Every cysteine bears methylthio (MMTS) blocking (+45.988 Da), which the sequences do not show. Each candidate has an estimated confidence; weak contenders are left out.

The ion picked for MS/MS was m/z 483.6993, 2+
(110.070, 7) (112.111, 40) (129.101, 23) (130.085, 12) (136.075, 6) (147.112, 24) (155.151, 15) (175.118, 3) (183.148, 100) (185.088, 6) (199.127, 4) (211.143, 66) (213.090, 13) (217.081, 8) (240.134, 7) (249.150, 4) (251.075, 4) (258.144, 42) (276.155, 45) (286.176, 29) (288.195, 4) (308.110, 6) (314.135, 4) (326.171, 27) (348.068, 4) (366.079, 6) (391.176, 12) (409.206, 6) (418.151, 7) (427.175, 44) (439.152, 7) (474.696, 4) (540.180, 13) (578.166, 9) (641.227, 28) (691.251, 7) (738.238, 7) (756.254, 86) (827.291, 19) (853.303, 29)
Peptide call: (+26)-IADTCDEK
P(correct): 85%
PTMs: an acetaldehyde adduct on the N-terminus
Monoisotopic mass: 965.3834 Da
Mass error: +0.6 ppm
Share of listed intensity explained: 71%
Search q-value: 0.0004
Peak labels:
(110.070, 7) [unknown] (112.111, 40) [a1] (129.101, 23) [y1-H2O] (130.085, 12) [y1-NH3] (136.075, 6) [unknown] (147.112, 24) [y1] (155.151, 15) [unknown] (175.118, 3) [unknown] (183.148, 100) [a2] (185.088, 6) [unknown] (199.127, 4) [unknown] (211.143, 66) [b2] (213.090, 13) [unknown] (217.081, 8) [int DT] (240.134, 7) [unknown] (249.150, 4) [unknown] (251.075, 4) [unknown] (258.144, 42) [y2-H2O] (276.155, 45) [y2] (286.176, 29) [unknown] (288.195, 4) [unknown] (308.110, 6) [unknown] (314.135, 4) [unknown] (326.171, 27) [b3] (348.068, 4) [int DTC-H2O] (366.079, 6) [int DTC] (391.176, 12) [unknown] (409.206, 6) [b4-H2O] (418.151, 7) [unknown] (427.175, 44) [unknown] (439.152, 7) [unknown] (474.696, 4) [p-H2O²⁺] (540.180, 13) [y4] (578.166, 9) [unknown] (641.227, 28) [y5] (691.251, 7) [unknown] (738.238, 7) [y6-H2O] (756.254, 86) [y6] (827.291, 19) [y7] (853.303, 29) [unknown]

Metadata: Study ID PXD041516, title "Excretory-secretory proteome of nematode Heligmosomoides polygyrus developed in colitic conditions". The sample comes from Heligmosomoides polygyrus bakeri. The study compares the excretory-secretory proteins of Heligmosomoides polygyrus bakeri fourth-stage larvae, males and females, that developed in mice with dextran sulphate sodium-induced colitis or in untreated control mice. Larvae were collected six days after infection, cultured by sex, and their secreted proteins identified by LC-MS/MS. Recorded for this sample: material: excretory-secretory products; time: L4 stage (6 days post infection). The enzyme used for digestion was trypsin. Spectra were acquired on LTQ Orbitrap Elite.